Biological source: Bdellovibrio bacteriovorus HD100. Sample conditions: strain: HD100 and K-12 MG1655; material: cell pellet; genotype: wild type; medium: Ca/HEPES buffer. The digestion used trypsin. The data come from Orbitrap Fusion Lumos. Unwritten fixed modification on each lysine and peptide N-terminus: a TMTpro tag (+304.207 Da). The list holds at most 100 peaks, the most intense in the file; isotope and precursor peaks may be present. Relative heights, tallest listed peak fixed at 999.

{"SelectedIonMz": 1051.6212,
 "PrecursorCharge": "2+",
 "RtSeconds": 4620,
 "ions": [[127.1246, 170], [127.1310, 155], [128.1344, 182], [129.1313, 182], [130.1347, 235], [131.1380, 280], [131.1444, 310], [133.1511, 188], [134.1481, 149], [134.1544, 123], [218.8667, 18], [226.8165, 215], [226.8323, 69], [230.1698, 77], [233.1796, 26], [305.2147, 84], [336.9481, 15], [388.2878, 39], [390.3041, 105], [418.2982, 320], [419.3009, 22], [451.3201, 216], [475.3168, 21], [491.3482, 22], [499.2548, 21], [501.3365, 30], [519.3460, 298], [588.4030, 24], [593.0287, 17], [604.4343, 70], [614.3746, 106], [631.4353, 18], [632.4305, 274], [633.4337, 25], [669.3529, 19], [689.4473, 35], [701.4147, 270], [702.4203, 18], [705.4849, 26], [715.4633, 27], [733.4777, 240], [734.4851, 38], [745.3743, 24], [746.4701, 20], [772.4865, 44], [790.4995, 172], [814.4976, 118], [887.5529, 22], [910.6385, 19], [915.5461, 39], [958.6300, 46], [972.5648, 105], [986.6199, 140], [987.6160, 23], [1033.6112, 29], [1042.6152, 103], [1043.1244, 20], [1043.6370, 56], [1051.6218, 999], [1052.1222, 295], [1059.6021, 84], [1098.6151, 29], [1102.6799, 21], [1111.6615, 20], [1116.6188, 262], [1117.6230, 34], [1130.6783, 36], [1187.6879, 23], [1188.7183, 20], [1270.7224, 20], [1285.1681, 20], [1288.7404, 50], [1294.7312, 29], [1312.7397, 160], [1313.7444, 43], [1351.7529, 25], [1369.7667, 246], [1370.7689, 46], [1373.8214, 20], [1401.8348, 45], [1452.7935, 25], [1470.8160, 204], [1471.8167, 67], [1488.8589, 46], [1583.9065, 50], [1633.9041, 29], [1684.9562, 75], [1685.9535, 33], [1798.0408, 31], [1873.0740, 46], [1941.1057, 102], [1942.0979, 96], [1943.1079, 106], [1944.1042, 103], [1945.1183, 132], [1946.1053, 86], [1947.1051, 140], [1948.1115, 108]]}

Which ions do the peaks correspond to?
  451.32 y1+
  701.41 y3+
  814.50 y4+
  915.55 y5+
  972.56 y6+
  1059.60 y7+
  1116.62 y8+
  1312.74 y10+
  1369.77 y11+
  1470.82 y12+
  1583.91 y13+
  1684.96 y14+
  418.30 b1+
  519.35 b2+
  632.43 b3+
  733.48 b4+
  790.50 b5+
  887.55 b6+
  986.62 b7+
  1043.64 b8+
  1130.68 b9+
  1187.69 b10+
  1288.74 b11+
  1401.83 b12+
  1488.86 b13+
  1098.62 y8-H2O+
  1294.73 y10-H2O+
  1351.75 y11-H2O+
  1452.79 y12-H2O+
  501.34 b2-H2O+
  715.46 b4-H2O+
  772.49 b5-H2O+
  1270.72 b11-H2O+
  1633.90 b14-H2O+
  390.30 a1+
  491.35 a2+
  604.43 a3+
  705.48 a4+
  958.63 a7+
  1102.68 a9+
  1042.62 parent-H2O++
  1051.62 parent++
  499.25 internal-PVGSGT
  305.21 whole tag
  127.12 reporter ion
  127.13 reporter ion
  128.13 reporter ion
  129.13 reporter ion
  130.13 reporter ion
  131.14 reporter ion
  131.14 reporter ion
  133.15 reporter ion
  134.15 reporter ion
  134.15 reporter ion
  419.30 b1+ M+1
  633.43 b3+ M+1
  702.42 y3+ M+1
  734.49 b4+ M+1
  987.62 b7+ M+1
  1043.12 parent-H2O++ M+1
  1052.12 parent++ M+1
  1117.62 y8+ M+1
  1313.74 y10+ M+1
  1370.77 y11+ M+1
  1471.82 y12+ M+1
  1685.95 y14+ M+1

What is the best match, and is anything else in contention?
LTITGPVGSGTLSYK
Certainty: confident, 99%
Not ruled out: none in contention

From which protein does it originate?
Lipoprotein (Bd3129, Q6MIM5), residues 181 to 195.